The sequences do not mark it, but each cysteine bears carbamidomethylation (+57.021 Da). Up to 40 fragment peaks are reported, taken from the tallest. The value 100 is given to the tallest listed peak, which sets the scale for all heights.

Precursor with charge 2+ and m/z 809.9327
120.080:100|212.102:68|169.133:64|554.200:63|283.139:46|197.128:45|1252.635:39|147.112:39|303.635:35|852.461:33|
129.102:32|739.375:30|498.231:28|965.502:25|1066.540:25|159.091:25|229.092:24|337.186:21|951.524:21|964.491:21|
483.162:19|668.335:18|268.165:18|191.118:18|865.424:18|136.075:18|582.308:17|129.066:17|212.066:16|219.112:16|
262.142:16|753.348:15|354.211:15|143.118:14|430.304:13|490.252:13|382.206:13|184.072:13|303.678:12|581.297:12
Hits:
* AVPVWDVLASGYVSR 0.99
PTMs: none | Formula: C75H115N19O21 | Monoisotopic mass: 1617.8515 Da | Share of listed intensity explained: 26% | Backbone bonds with an ion: 8 of 14 | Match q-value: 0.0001
Peaks accounted for:
imm Y	136.075
a2	143.118
imm W	159.091
b3	268.165
internal PVWD	498.231
y5	581.297
b6	668.335
y7	739.375
y8	852.461
b9	951.524
y10	1066.540
y11	1252.635

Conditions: Species in the dataset: Caenorhabditis elegans and Homo sapiens. Enzyme: trypsin. Run on Q Exactive HF, fragmented with HCD.